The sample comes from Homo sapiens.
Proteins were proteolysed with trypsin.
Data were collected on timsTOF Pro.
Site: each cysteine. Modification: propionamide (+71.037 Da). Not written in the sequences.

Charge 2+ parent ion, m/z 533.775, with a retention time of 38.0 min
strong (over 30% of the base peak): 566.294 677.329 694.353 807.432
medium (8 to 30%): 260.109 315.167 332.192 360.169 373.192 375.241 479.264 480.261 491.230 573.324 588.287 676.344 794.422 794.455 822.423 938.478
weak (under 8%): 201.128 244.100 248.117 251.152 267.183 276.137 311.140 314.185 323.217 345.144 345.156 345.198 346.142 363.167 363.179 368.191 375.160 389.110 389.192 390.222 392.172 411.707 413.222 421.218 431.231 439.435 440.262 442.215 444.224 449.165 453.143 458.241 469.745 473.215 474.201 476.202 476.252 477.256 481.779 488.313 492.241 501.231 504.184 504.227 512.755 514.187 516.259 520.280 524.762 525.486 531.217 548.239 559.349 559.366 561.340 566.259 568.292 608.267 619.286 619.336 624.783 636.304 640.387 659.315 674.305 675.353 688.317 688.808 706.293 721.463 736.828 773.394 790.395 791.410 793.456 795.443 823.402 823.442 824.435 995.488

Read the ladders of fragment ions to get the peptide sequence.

Precursor neutral mass is 1065.535 Da (m/z 533.775, charge state 2+).

y series from the C-terminal end, starting value H2O + H+ (19.018):
y 332.192: +313.174 = a gap of unknown composition
y 479.264: +147.072 = F
y 566.294: +87.030 = S
y 694.353: +128.059 = Q
y 807.432: +113.079 = L/I
y 938.478: +131.046 = M
y 995.488: +57.010 = G
Delta mass, final y ion to intact peptide (MH+): 71.05 = A

b ladder, read from the N-terminal end, beginning with a proton (1.007):
b 260.109: +259.102 = maybe M + Q; order not shown
b 373.192: +113.083 = L/I
b 588.287: +215.095 = maybe N + T, or Q + S; order not shown

What the steps support is AGMLQSF<313.174>; they leave the rest open. L is written for L/I.

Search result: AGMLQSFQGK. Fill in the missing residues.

QGK accounts for the 313.174 gap (calc. 313.175).
Whole peptide: calculated 1065.528 Da, measured 1065.535.

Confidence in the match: 99%
Labelled peaks: {"b3": 260.109, "int. FQ": 276.137, "y3-H2O": 314.185, "y3-NH3": 315.167, "y3": 332.192, "int. QSF-H2O": 345.156, "a4": 345.198, "int. QSF": 363.167, "b4": 373.192, "y8^2": 469.745, "int. LQSF": 476.252, "y4": 479.264, "precursor-H2O^2": 524.762, "y5": 566.294, "b6": 588.287, "y6-H2O": 676.344, "y6-NH3": 677.329, "y6": 694.353, "y7-NH3": 790.395, "y7": 807.432, "y8": 938.478, "y9": 995.488}